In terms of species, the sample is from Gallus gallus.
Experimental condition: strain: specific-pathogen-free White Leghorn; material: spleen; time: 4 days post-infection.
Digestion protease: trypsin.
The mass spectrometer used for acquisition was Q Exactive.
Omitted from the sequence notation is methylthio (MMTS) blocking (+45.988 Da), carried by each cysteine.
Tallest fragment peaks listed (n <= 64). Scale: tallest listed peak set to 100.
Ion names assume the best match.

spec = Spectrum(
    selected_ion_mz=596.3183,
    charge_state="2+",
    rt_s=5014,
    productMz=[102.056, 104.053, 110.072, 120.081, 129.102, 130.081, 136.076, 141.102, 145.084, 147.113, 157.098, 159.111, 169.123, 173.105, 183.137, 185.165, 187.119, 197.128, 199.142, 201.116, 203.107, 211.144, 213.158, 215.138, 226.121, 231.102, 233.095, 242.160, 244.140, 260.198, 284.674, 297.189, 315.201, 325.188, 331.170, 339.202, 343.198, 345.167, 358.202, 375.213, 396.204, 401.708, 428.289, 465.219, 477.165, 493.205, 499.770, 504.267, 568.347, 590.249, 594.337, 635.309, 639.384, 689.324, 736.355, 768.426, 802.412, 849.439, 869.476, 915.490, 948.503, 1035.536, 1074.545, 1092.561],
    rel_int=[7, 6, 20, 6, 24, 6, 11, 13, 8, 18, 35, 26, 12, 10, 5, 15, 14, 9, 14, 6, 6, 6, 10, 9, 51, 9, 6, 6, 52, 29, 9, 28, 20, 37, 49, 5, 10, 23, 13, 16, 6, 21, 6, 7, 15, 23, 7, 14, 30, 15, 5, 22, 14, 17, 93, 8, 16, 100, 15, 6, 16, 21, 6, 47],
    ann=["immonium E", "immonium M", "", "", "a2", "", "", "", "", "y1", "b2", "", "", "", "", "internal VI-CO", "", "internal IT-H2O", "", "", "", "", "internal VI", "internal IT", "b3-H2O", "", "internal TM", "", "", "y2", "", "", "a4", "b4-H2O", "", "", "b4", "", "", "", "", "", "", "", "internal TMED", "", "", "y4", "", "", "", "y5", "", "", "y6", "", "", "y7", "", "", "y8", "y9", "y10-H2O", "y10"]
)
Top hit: VGSVITMEDLK
Estimated confidence: firm, 99%
Intensity explained: 52%
Bond coverage: 9 of 10
Protein: Glutathione hydrolase (GGT5, A0A8V1AD56)
Species: Gallus gallus
Measured neutral mass: 1190.622 Da